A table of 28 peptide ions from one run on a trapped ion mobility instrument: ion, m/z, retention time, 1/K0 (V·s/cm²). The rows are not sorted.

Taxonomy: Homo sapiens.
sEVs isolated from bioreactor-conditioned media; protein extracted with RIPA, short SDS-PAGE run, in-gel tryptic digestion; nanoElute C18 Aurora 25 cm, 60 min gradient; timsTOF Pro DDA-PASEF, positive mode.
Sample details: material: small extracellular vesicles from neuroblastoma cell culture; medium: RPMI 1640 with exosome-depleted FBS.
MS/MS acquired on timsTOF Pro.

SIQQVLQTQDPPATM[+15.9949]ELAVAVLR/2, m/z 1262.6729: 48.6 min, 1/K0 1.294
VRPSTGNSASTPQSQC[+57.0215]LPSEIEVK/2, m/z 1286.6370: 24.2 min, 1/K0 1.248
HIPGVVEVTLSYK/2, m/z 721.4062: 32.8 min, 1/K0 1.002
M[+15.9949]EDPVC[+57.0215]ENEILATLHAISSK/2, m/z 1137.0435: 48.0 min, 1/K0 1.232
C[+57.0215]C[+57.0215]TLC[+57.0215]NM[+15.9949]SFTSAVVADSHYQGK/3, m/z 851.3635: 29.5 min, 1/K0 1.063
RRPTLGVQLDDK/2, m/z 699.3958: 15.6 min, 1/K0 0.988
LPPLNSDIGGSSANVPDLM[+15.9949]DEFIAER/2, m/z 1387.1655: 47.5 min, 1/K0 1.344
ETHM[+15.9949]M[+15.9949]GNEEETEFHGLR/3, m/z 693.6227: 15.4 min, 1/K0 0.930
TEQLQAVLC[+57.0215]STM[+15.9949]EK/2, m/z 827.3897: 29.2 min, 1/K0 1.058
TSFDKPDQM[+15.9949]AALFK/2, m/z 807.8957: 24.9 min, 1/K0 1.042
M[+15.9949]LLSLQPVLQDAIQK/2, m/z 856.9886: 46.7 min, 1/K0 1.097
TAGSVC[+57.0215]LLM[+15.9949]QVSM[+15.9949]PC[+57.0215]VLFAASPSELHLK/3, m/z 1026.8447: 50.4 min, 1/K0 1.187
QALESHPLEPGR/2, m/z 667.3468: 14.1 min, 1/K0 0.968
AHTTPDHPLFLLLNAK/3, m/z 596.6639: 36.2 min, 1/K0 0.884
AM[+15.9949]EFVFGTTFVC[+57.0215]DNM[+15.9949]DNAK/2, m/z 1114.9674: 41.2 min, 1/K0 1.218
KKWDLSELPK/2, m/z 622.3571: 22.6 min, 1/K0 0.946
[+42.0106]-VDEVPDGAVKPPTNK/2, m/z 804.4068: 23.0 min, 1/K0 1.049
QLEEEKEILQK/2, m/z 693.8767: 18.6 min, 1/K0 0.983
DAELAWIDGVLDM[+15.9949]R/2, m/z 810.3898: 53.3 min, 1/K0 1.080
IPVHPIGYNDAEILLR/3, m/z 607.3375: 38.9 min, 1/K0 0.794
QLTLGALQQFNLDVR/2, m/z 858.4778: 48.5 min, 1/K0 1.138
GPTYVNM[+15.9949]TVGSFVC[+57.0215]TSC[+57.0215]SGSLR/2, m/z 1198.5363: 36.4 min, 1/K0 1.239
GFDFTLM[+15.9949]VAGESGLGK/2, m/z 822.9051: 44.3 min, 1/K0 1.049
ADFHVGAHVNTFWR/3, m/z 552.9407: 29.3 min, 1/K0 0.876
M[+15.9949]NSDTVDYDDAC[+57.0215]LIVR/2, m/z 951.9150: 33.8 min, 1/K0 1.127
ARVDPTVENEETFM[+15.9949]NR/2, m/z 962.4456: 19.3 min, 1/K0 1.110
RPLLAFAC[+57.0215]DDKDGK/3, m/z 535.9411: 20.9 min, 1/K0 0.856
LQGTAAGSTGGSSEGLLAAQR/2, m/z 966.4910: 23.0 min, 1/K0 1.135